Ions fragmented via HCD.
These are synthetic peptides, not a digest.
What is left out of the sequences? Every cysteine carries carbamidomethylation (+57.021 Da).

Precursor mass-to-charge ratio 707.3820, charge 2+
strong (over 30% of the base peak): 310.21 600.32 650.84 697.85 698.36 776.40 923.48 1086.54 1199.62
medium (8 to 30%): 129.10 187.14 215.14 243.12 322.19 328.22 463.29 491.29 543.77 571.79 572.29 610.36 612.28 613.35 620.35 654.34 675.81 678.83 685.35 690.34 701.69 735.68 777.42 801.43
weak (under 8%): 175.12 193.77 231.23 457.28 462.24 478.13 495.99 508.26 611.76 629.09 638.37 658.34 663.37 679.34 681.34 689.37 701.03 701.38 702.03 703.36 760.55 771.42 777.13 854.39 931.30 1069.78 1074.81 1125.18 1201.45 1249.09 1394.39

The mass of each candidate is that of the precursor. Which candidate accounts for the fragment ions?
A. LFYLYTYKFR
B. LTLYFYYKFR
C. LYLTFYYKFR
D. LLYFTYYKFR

B, i.e. LTLYFYYKFR. Matched fragment ions of the b and y series: 5 for A, 15 for B, 9 for C and 6 for D.

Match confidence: near certain, 99%
Assignments: y1 at 175.12 | a2 at 187.14 | b2 at 215.14 | b3-H2O at 310.21 | y2 at 322.19 | b3 at 328.22 | y6²⁺ at 462.24 | a4 at 463.29 | b4 at 491.29 | y7²⁺ at 543.77 | y8²⁺ at 600.32 | y4 at 613.35 | b5-H2O at 620.35 | y9²⁺ at 650.84 | precursor-H2O²⁺ at 698.36 | y5 at 776.40 | b6 at 801.43 | y6 at 923.48 | y7 at 1086.54 | y8 at 1199.62